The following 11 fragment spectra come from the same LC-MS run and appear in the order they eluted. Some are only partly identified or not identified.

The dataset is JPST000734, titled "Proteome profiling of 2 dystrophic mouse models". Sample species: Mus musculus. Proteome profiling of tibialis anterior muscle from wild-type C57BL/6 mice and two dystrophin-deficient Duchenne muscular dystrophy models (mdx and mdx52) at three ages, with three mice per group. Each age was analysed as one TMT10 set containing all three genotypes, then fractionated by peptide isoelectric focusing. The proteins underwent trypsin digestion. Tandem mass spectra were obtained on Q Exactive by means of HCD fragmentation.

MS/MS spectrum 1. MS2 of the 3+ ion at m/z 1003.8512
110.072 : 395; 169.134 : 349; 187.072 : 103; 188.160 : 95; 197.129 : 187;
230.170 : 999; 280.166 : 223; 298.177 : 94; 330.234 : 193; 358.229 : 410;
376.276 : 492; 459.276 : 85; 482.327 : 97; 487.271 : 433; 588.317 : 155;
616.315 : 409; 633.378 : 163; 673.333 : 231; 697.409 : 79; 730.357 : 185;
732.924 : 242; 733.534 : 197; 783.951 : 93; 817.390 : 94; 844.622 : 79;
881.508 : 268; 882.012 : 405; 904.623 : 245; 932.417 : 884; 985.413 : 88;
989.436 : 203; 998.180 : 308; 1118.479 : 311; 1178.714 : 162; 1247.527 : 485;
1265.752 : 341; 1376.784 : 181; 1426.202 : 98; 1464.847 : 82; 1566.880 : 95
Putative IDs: {"(tmt)-QEEGGSDGEEPVTAQSSEQTK(tmt)K(tmt) as its M+1 isotope": "99%"}
Peak labels:
ion	m/z
int(PV-CO)	169.134
int(EG)	187.072
int(PV)	197.129
intact tag	230.170
int(PVT-H2O)	280.166
int(PVT)	298.177
a1	330.234
b1	358.229
y1	376.276
a2	459.276
b2	487.271
a3	588.317
b3	616.315
y7++	633.378
b4	673.333
y8++	697.409
b5	730.357
y9++	732.924
y2	733.534
b6	817.390
y12++	881.508
y12++ iso1	882.012
b7	932.417
b8	989.436
b9	1118.479
y6	1178.714
b10	1247.527
y7	1265.752
y8-NH3	1376.784
y9	1464.847

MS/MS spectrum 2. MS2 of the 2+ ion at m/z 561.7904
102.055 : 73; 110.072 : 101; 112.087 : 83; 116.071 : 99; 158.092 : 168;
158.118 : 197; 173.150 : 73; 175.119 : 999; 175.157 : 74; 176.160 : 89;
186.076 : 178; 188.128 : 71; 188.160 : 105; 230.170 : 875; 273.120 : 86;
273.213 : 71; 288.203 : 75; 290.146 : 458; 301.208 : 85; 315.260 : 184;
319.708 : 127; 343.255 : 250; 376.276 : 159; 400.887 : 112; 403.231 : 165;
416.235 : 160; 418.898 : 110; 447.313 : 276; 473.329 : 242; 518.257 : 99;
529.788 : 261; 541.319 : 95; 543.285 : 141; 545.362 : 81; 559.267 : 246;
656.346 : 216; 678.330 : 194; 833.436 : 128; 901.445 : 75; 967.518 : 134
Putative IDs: {"(tmt)-LM(ox)DDLDR": "50%", "(tmt)-LQGW(kyn)DDR": "20%"}
The evidence is split between these peptides.
Peak labels under the best match:
ion	m/z
immonium R-NH3	112.087
y1-NH3	158.092
y1	175.119
intact tag	230.170
y2-NH3	273.120
y2	290.146
a1	315.260
b1	343.255
y3	403.231
y4	518.257
precursor-CH4SO++	529.788
b3-CH4SO	541.319
b4-CH4SO	656.346
b5	833.436

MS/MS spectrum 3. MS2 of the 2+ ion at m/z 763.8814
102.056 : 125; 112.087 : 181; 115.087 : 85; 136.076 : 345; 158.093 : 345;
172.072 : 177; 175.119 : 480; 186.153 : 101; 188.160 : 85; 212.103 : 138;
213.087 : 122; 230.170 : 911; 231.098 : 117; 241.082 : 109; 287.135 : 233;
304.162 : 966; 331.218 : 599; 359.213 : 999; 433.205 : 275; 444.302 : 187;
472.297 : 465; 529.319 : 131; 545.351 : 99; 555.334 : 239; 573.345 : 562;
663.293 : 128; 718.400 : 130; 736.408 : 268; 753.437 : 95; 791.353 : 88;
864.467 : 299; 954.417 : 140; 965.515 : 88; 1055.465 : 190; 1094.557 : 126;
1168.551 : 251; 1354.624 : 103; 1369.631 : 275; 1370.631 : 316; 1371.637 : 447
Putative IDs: unknown

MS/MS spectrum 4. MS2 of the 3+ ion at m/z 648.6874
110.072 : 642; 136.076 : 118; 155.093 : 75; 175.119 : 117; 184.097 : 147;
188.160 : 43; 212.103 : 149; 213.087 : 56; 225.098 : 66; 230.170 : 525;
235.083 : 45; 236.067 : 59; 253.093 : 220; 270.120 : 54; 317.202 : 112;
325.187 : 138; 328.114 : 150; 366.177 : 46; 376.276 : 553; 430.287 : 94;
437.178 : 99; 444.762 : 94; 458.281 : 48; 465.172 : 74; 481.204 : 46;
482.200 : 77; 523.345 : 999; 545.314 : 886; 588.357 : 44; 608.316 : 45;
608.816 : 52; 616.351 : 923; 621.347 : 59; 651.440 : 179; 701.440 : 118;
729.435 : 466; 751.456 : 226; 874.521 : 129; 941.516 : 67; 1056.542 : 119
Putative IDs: {"(tmt)-SLDAIPDN(deam)HK(succ)FK(tmt)": "90%"}
Peak labels:
ion	m/z
immonium H	110.072
int(PD)	213.087
int(N(deam)H-CO)	225.098
intact tag	230.170
int(N(deam)H)	253.093
b1	317.202
int(PDN(deam))	328.114
int(HK(succ))	366.177
y1	376.276
b2	430.287
y4++	444.762
int(PDN(deam)H)	465.172
int(N(deam)HK(succ))	481.204
y2	523.345
b3	545.314
a4	588.357
y7++	608.316
y7++ iso1	608.816
b4	616.351
a5	701.440
b5	729.435
y3	751.456
b7	941.516
b8	1056.542

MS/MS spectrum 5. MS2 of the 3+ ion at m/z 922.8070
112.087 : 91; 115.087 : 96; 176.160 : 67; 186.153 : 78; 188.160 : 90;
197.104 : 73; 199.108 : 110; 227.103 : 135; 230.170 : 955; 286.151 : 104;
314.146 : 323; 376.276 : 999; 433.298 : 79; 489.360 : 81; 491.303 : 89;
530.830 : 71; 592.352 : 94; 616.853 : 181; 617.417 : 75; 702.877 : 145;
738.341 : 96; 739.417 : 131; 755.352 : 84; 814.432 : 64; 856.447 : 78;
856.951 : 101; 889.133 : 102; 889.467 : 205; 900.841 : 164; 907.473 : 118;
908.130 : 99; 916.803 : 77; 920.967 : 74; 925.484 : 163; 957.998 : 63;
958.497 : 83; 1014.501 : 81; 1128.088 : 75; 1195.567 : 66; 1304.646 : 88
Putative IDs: {"(tmt)-GRPTPEITWSK(succ)EEGEFTDK(tmt) as its M+1 isotope": "40%"}
Peak labels:
ion	m/z
immonium R-NH3	112.087
intact tag	230.170
y1	376.276
y2	491.303
y3	592.352
y4	739.417
b12++	856.447
b12++ iso1	856.951
y6-H2O	907.473
precursor-NH3+++	916.803
b13++	920.967
y6	925.484
b18++	1195.567

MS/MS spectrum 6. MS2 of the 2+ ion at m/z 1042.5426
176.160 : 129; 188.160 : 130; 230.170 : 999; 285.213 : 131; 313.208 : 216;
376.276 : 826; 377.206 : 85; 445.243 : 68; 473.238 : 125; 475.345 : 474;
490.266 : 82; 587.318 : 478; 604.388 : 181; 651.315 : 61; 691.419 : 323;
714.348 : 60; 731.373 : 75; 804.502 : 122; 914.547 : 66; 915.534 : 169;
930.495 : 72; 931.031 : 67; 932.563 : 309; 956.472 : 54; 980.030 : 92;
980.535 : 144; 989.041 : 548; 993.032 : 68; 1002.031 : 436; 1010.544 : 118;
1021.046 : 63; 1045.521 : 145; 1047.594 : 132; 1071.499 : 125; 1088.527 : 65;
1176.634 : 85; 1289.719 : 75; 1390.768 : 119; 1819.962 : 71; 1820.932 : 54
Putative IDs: {"(tmt)-M(ox)C(cam)RTLEDQLSEVK(tmt) as its M+1 isotope": "90%"}
Peak labels:
ion	m/z
intact tag	230.170
y1	376.276
b1	377.206
b2-CH4SO	473.238
y2	475.345
y3	604.388
y4	691.419
y5	804.502
y6-H2O	914.547
y6-NH3	915.534
y6	932.563
y7	1047.594
y8	1176.634
y9	1289.719
y10	1390.768

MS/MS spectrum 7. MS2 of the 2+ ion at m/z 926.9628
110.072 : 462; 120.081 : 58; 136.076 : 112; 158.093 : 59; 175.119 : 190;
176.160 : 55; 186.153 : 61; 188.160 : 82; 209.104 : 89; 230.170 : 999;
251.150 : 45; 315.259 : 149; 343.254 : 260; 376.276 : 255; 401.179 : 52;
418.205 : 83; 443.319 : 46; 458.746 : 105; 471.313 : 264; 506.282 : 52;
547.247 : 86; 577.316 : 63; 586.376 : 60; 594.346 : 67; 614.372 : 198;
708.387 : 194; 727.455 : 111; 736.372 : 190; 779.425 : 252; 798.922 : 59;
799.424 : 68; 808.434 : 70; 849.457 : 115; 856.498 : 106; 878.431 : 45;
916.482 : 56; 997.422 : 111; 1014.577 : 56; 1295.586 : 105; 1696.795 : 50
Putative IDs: {"(tmt)-LQE(me)LEGTYEENER": "90%"}
Peak labels:
ion	m/z
immonium Y	136.076
y1-NH3	158.093
y1	175.119
intact tag	230.170
a1	315.259
b1	343.254
y3-NH3	401.179
y3	418.205
a2	443.319
b2	471.313
y4	547.247
a3	586.376
b3	614.372
b4	727.455
b5	856.498
y8	997.422
b7	1014.577

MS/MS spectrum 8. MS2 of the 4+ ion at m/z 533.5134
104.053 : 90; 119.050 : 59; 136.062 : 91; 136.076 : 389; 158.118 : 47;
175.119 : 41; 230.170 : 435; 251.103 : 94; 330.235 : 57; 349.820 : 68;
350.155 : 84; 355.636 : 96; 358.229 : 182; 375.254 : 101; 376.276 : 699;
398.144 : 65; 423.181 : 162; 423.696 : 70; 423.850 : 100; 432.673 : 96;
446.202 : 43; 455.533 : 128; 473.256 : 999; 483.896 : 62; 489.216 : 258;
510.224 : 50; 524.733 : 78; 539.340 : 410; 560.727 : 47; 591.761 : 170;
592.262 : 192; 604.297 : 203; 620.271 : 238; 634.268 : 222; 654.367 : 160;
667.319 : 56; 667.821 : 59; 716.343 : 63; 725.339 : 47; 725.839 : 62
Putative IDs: {"(tmt)-QDMPPPGGYGPIDYK(tmt) and a calcium ion in place of two protons (+37.947 Da), position not fixed by the fragments": "40%"}
Peak labels:
ion	m/z
immonium M	104.053
immonium Y	136.076
intact tag	230.170
a1	330.235
b1	358.229
y1	376.276
b2	473.256
y2	539.340
b3	604.297
y10++	667.319
y10++ iso1	667.821

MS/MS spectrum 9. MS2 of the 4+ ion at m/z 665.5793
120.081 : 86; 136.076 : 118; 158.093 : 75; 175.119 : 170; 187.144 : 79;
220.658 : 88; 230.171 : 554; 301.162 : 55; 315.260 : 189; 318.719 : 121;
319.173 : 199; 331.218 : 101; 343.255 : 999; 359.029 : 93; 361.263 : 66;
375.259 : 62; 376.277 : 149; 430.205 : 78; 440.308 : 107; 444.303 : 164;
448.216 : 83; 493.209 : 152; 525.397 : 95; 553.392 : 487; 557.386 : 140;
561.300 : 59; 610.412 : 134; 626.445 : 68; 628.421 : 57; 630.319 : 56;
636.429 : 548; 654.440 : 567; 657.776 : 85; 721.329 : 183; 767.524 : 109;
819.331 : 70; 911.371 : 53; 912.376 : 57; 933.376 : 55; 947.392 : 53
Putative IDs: {"(tmt)-LPLTLAGASYEGVAVNDC(cam)IESGR with a calcium ion in place of two protons (+37.947 Da) (unlocalised)": "90%"}
Peak labels:
ion	m/z
immonium Y	136.076
y1-NH3	158.093
y1	175.119
intact tag	230.171
y3-H2O	301.162
a1	315.260
y3	319.173
b1	343.255
y4-H2O	430.205
b2	440.308
y4	448.216
a3	525.397
b3	553.392
y5	561.300
a4	626.445
b4-H2O	636.429
b4	654.440
y12++	657.776
y6	721.329
b5	767.524
y17++	911.371

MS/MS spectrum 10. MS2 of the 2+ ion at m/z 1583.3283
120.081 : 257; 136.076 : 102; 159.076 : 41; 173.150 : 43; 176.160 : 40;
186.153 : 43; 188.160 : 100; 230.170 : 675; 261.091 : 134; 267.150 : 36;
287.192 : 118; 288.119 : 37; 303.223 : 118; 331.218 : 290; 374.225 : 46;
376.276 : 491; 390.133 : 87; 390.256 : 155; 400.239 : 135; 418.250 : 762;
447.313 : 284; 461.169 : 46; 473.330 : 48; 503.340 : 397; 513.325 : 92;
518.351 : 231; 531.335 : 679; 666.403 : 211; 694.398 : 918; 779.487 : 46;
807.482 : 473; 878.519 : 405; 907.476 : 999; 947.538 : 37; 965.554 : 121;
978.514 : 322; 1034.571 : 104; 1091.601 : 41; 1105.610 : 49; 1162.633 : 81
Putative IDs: {"(tmt)-TSLYLASSASAEFFADIALAP(ox)M(ox)EAAK(tmt)": "75%"}
Peak labels:
ion	m/z
immonium F	120.081
immonium Y	136.076
int(AS)	159.076
intact tag	230.170
int(P(ox)M(ox))	261.091
int(SAE)	288.119
a1	303.223
b1	331.218
y1	376.276
int(P(ox)M(ox)E)	390.133
a2	390.256
b2-H2O	400.239
b2	418.250
y2	447.313
int(AP(ox)M(ox)E)	461.169
a3	503.340
b3-H2O	513.325
y3	518.351
b3	531.335
a4	666.403
b4	694.398
a5	779.487
b5	807.482
b6	878.519
y6	907.476
b7-H2O	947.538
b7	965.554
y7	978.514
b8-H2O	1034.571
y8	1091.601
b9-H2O	1105.610
y9	1162.633

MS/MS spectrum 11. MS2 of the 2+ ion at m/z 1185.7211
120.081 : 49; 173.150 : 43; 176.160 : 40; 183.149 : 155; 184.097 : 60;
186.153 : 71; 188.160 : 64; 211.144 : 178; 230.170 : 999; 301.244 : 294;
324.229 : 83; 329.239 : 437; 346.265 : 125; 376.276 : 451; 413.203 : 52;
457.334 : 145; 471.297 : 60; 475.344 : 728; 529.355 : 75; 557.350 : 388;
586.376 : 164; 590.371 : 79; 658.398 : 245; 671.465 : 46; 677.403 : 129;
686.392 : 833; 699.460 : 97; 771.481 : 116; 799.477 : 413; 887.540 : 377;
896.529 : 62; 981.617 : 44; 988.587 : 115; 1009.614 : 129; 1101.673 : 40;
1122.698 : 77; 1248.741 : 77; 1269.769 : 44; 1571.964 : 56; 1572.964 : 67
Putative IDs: {"(tmt)-VK(succ)ELPLIFITPLSDVK(tmt)": "85%"}
Peak labels:
ion	m/z
immonium F	120.081
int(LP-CO)	183.149
int(LP)	211.144
intact tag	230.170
a1	301.244
int(LPL)	324.229
b1	329.239
y1	376.276
int(PLSD)	413.203
y2-H2O	457.334
int(PLIF)	471.297
y2	475.344
a2	529.355
b2	557.350
y3	590.371
a3	658.398
y4	677.403
b3	686.392
a4	771.481
b4	799.477
y6	887.540
b5	896.529
a6	981.617
y7	988.587
b6	1009.614
y8	1101.673
b7	1122.698
y9	1248.741
b8	1269.769
y12	1571.964
y12 iso1	1572.964